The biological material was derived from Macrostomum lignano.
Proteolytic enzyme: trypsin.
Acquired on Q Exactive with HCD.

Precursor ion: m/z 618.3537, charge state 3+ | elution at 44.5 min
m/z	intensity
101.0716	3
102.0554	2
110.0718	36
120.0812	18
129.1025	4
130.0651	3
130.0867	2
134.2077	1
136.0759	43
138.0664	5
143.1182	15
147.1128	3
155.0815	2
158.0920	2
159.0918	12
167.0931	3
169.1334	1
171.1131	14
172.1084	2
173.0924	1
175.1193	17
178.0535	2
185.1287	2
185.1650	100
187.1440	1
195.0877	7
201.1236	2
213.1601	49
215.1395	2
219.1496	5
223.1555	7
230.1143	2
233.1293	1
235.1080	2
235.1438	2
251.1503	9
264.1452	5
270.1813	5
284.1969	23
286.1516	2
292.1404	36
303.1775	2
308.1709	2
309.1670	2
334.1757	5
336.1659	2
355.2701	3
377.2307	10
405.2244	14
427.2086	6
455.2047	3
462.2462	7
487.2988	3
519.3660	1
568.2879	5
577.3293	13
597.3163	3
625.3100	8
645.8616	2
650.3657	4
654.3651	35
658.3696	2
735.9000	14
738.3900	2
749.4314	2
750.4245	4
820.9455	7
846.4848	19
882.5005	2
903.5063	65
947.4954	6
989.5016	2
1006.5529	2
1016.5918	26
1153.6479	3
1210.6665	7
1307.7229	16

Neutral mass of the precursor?
1852.039 Da [(m/z − 1.00728) × 3].

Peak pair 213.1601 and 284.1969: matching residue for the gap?
The match is alanine (A): gap 71.0368, residue mass 71.0371.

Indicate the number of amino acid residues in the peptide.
The peptide is 17 residues long.

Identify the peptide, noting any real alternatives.
IVAVYPGHIGPVYALQR (confidence 99%)

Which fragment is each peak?
185.1650 -> a2 | 903.5063 -> y8 | 213.1601 -> b2 | 136.0759 -> immonium Y | 292.1404 -> internal PGH | 110.0718 -> immonium H | 654.3651 -> y12++ | 1016.5918 -> y9 | 284.1969 -> b3 | 846.4848 -> y7 | 175.1193 -> y1 | 1307.7229 -> y12 | 143.1182 -> internal VA-CO | 735.9000 -> y13++ | 171.1131 -> internal VA | 405.2244 -> internal PGHI | 577.3293 -> y10++ | 251.1503 -> internal HI | 223.1555 -> internal HI-CO | 462.2462 -> internal PGHIG | 1210.6665 -> y11 | 195.0877 -> internal GH | 820.9455 -> y15++ | 270.1813 -> internal VAV | 334.1757 -> internal AVY | 650.3657 -> y5 | 455.2047 -> internal YPGH | 487.2988 -> y4 | 1153.6479 -> y10 | 101.0716 -> immonium Q | 167.0931 -> internal GH-CO | 155.0815 -> internal PG | 303.1775 -> y2 | 308.1709 -> internal GHI | 158.0920 -> y1-NH3 | 235.1080 -> internal YA | 286.1516 -> y2-NH3 | 185.1287 -> internal AL | 749.4314 -> y6